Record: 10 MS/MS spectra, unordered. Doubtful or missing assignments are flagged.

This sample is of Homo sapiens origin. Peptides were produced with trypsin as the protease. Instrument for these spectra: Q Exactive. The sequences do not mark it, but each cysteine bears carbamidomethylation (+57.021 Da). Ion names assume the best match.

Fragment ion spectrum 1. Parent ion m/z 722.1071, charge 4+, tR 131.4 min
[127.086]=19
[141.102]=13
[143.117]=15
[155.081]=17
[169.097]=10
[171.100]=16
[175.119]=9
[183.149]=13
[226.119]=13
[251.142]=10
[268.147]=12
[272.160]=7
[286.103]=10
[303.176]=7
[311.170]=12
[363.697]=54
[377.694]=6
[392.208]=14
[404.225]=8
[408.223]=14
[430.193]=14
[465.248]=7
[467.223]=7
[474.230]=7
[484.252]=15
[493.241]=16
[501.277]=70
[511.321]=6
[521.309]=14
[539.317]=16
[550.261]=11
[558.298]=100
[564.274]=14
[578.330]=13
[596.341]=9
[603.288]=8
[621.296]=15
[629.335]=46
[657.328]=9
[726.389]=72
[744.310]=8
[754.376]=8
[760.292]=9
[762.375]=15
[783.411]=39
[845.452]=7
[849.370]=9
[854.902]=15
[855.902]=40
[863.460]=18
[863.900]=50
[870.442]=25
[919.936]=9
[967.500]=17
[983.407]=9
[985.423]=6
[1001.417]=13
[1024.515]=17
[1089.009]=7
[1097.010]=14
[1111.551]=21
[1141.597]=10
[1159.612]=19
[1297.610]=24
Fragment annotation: int. GP-CO (127.086) | int. PA-CO (141.102) | a2 (143.117) | int. GP (155.081) | int. PA (169.097) | y1 (175.119) | int. GPA (226.119) | y5++ (251.142) | b3 (272.160) | int. P(+15.99)GD (286.103) | y3 (303.176) | b4-H2O (311.170) | y8++ (363.697) | y9++ (392.208) | y4 (404.225) | b5-H2O (408.223) | int. DKGE (430.193) | int. PSGPAG (467.223) | y11++ (484.252) | y5 (501.277) | a6 (511.321) | b6-H2O (521.309) | b6 (539.317) | y6 (558.298) | b7-H2O (578.330) | b7 (596.341) | y7 (629.335) | y8 (726.389) | y9 (783.411) | b10-H2O (845.452) | y19++ (855.902) | b10 (863.460) | y10 (870.442) | y21++ (919.936) | y11 (967.500) | y12 (1024.515) | y25++ (1097.010) | y13 (1111.551) | y15 (1297.610)
Peptide call: GLTGPIGPP(+15.99)GP(+15.99)AGAP(+15.99)GDKGESGPSGPAGPTGAR [medium]

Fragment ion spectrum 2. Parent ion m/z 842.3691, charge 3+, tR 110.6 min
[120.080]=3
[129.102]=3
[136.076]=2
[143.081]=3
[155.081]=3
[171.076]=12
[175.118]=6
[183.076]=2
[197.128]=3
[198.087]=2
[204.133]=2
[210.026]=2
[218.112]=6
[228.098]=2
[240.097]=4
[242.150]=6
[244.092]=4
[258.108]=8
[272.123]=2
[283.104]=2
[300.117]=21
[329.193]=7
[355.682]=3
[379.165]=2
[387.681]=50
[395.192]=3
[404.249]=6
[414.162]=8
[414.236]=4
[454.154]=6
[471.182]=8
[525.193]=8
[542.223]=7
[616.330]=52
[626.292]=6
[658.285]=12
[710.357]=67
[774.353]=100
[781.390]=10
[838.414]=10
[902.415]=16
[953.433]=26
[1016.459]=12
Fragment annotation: int. GP(+15.99)-CO (143.081) | int. GP (155.081) | int. GP(+15.99) (171.076) | y1 (175.118) | int. P(+15.99)GS-H2O (240.097) | b3 (244.092) | int. P(+15.99)GS (258.108) | b4-H2O (283.104) | int. GEP(+15.99) (300.117) | y3 (329.193) | y7-CH4SO++ (355.682) | y7-NH3++ (379.165) | y7++ (387.681) | b5 (414.162) | int. P(+15.99)GENG (471.182) | b7 (542.223) | y13-CH4SO++ (626.292) | y13++ (658.285) | y7-CH4SO (710.357) | y7 (774.353) | y8-CH4SO (781.390) | y9-CH4SO (838.414) | y9 (902.415) | b11 (953.433) | y10 (1016.459)
Peptide call: GDAGP(+15.99)AGPKGEP(+15.99)GSP(+15.99)GENGAP(+15.99)GQM(+15.99)GPR [low]

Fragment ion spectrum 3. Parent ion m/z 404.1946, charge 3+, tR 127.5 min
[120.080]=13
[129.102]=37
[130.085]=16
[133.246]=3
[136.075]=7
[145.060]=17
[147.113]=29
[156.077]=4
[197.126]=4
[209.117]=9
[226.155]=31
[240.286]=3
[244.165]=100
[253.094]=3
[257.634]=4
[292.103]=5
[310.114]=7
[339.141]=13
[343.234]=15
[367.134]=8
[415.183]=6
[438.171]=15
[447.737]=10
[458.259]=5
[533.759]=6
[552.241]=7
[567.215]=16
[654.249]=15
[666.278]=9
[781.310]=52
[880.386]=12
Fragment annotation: y1-H2O (129.102) | y1-NH3 (130.085) | b2 (145.060) | y1 (147.113) | int. VP (197.126) | y2-H2O (226.155) | y2 (244.165) | int. DH (253.094) | int. GDH (310.114) | y3 (343.234) | int. GGDH (367.134) | int. AEVD (415.183) | y8++ (447.737) | y4 (458.259) | y10++ (533.759) | b7 (654.249)
Peptide call: SGGDHAEVDVPK [high]

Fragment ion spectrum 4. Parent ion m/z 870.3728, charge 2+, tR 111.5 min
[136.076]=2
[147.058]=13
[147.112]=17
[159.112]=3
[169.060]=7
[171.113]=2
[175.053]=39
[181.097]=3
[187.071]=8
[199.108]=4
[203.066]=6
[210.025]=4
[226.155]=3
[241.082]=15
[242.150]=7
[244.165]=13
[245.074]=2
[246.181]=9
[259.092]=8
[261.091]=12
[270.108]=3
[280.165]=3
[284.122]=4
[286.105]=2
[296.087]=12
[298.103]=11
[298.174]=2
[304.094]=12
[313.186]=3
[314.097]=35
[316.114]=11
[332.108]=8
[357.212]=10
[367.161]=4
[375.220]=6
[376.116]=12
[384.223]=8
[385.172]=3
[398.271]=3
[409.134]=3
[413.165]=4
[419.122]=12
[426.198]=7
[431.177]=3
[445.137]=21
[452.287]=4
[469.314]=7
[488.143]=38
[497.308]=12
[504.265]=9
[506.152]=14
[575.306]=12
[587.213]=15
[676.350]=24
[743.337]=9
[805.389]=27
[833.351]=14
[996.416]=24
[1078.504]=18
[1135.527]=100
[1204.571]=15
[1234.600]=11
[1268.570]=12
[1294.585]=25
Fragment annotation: a1 (147.058) | y1 (147.112) | b1 (175.053) | int. DS (203.066) | int. EE-H2O (241.082) | int. ED (245.074) | y2 (246.181) | int. EE (259.092) | b2 (304.094) | int. EDS-H2O (314.097) | int. EDS (332.108) | y3-H2O (357.212) | y3 (375.220) | b3 (419.122) | int. EDSV (431.177) | b4-H2O (488.143) | y4 (504.265) | b4 (506.152) | y5 (575.306) | b5-H2O (587.213) | y6 (676.350) | y7 (805.389) | y9 (1078.504) | y10 (1135.527) | y11 (1234.600)
Peptide call: (+43.01)-MEDSVGCLETAEEVK [fairly high]

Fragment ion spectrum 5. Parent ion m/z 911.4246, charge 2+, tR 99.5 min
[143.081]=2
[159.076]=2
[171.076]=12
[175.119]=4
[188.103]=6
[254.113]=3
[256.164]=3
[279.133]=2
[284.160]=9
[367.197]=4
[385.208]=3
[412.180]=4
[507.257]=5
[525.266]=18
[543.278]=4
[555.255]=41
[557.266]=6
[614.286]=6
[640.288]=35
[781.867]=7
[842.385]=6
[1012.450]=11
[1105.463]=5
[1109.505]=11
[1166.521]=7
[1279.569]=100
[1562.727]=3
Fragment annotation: int. P(+15.99)G-CO (143.081) | b2 (159.076) | int. P(+15.99)G (171.076) | y1 (175.119) | int. P(+15.99)GL (284.160) | int. TP(+15.99)GL (385.208) | b5-H2O (412.180) | b6-H2O (525.266) | b6 (543.278) | y11++ (555.255) | y5 (557.266) | y6 (614.286) | y13++ (640.288) | y16++ (781.867) | y8 (842.385) | y10 (1012.450) | y11 (1109.505) | y12 (1166.521) | y13 (1279.569) | y16 (1562.727)
Peptide call: TGTP(+15.99)GLP(+15.99)GPP(+15.99)GPMGPP(+15.99)GDR [medium]

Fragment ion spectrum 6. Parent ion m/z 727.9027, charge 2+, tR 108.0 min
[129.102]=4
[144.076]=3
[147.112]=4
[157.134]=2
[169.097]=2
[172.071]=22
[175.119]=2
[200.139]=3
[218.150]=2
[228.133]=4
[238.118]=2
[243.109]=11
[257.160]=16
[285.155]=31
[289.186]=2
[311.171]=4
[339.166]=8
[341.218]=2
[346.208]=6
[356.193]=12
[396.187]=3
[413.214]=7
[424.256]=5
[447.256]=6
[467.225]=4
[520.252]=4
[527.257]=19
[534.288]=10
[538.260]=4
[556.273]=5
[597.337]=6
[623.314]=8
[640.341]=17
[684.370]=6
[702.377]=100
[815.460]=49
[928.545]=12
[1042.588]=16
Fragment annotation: y1-H2O (129.102) | a2 (144.076) | y1 (147.112) | int. PA (169.097) | b2 (172.071) | y2-H2O (200.139) | y2 (218.150) | int. NI (228.133) | int. QN (243.109) | a3 (257.160) | b3 (285.155) | y3 (289.186) | int. NII (341.218) | y4 (346.208) | int. LQN (356.193) | b4-NH3 (396.187) | b4 (413.214) | y5 (447.256) | b5 (527.257) | y6 (534.288) | b6-NH3 (623.314) | b6 (640.341) | y8-H2O (684.370) | y8 (702.377) | y9 (815.460) | y10 (928.545) | y11 (1042.588)
Peptide call: (+43.01)-GALQNIIPASTGAAK [fairly high]

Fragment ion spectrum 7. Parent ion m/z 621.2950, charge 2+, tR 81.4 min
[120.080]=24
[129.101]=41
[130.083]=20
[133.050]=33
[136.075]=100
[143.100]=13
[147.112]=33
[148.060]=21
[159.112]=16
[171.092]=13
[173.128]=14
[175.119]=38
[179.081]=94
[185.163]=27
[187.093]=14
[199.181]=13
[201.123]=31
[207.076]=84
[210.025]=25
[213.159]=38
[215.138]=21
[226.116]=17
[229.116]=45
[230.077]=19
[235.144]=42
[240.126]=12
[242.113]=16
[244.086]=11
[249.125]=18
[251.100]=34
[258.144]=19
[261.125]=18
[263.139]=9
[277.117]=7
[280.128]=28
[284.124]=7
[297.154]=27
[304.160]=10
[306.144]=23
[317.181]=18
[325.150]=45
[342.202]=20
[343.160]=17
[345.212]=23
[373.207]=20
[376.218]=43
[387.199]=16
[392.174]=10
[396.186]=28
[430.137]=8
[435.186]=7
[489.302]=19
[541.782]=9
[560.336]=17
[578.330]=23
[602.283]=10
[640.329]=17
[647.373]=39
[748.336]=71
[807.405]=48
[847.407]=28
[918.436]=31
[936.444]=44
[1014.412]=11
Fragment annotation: y1-H2O (129.101) | Y immonium (136.075) | y1 (147.112) | a1 (179.081) | b1 (207.076) | y2-NH3 (258.144) | b2 (306.144) | int. SALT (373.207) | y3 (376.218) | b3 (435.186) | y4 (489.302) | y5 (560.336) | y6 (647.373) | y7 (807.405) | y8-H2O (918.436) | y8 (936.444)
Peptide call: (+43.01)-YVECSALTQK [fairly high]

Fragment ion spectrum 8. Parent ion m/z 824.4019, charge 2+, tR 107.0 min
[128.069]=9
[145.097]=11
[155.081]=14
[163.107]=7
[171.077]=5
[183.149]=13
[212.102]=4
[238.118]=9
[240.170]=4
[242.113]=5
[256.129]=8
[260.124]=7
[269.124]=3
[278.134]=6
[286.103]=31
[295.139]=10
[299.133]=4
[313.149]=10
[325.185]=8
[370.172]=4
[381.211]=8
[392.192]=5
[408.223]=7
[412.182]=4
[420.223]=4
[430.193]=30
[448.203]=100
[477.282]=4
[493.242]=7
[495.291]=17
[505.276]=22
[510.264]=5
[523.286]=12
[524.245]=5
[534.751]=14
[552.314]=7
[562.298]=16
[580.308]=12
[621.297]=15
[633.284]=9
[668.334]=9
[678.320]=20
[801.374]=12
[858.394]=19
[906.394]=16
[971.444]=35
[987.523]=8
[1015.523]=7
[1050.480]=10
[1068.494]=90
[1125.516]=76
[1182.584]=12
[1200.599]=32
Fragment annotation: no assignments
Peptide call: unknown

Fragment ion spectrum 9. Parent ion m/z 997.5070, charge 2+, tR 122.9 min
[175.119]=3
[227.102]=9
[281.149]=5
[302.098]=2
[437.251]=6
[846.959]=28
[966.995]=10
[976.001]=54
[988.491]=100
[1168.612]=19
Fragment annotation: no assignments
Peptide call: no peptide assigned

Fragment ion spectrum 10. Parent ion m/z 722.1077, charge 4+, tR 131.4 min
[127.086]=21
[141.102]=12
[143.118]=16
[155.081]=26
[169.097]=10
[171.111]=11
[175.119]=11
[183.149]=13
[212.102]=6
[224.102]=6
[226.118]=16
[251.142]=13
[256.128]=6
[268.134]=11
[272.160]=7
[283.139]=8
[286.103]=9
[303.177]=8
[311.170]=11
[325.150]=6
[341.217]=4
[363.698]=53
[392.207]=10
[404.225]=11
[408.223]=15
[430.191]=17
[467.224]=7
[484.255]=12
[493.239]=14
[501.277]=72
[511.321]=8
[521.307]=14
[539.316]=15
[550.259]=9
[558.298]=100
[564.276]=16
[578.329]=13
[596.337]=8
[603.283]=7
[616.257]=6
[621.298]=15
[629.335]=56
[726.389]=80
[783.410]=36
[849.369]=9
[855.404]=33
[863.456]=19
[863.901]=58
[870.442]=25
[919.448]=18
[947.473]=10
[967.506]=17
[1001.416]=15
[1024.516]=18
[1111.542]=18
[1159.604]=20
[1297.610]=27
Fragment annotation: int. GP-CO (127.086) | int. PA-CO (141.102) | a2 (143.118) | int. GP (155.081) | int. PA (169.097) | b2 (171.111) | y1 (175.119) | int. GPA (226.118) | y5++ (251.142) | int. TGP (256.128) | b3 (272.160) | int. GPAG (283.139) | int. P(+15.99)GD (286.103) | y3 (303.177) | b4-H2O (311.170) | int. GPP(+15.99)G (325.150) | y8++ (363.698) | y9++ (392.207) | y4 (404.225) | b5-H2O (408.223) | int. DKGE (430.191) | int. PSGPAG (467.224) | y11++ (484.255) | y5 (501.277) | a6 (511.321) | b6-H2O (521.307) | b6 (539.316) | y6 (558.298) | b7-H2O (578.329) | b7 (596.337) | y7 (629.335) | y8 (726.389) | y9 (783.410) | b10 (863.456) | y10 (870.442) | y12 (1024.516) | y13 (1111.542) | y15 (1297.610)
Peptide call: GLTGPIGPP(+15.99)GP(+15.99)AGAP(+15.99)GDKGESGPSGPAGPTGAR [very low] / GLTGPIGPP(+15.99)GPAGAP(+15.99)GDKGESGP(+15.99)SGPAGPTGAR [very low] / GLTGPIGP(+15.99)P(+15.99)GPAGAP(+15.99)GDKGESGPSGPAGPTGAR [very low]
Too few site-determining ions to place the modification firmly.